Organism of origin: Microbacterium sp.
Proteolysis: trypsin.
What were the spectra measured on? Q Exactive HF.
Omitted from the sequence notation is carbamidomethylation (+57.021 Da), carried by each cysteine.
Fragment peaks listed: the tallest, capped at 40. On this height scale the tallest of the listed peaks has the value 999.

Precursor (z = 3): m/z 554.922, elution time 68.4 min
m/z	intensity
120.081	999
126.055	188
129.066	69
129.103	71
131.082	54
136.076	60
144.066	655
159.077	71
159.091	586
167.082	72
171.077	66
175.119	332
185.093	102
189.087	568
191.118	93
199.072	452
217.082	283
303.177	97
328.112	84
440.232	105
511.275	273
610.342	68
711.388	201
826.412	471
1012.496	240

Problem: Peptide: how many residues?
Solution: The peptide has 14 residues.

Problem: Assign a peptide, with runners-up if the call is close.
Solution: DTESAFWDTVAHQR
Est. probability: 99%

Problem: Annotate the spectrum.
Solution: 120.081 (immonium F), 131.082 (internal-SA-CO), 159.077 (internal-SA), 159.091 (immonium W), 175.119 (y1), 189.087 (a2), 199.072 (b2-H2O), 217.082 (b2), 303.177 (y2), 328.112 (b3-H2O), 440.232 (y3), 511.275 (y4), 610.342 (y5), 711.388 (y6), 826.412 (y7), 1012.496 (y8)

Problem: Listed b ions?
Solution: b2.

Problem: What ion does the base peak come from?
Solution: That's immonium F at m/z 120.081, in other words the immonium ion of phenylalanine.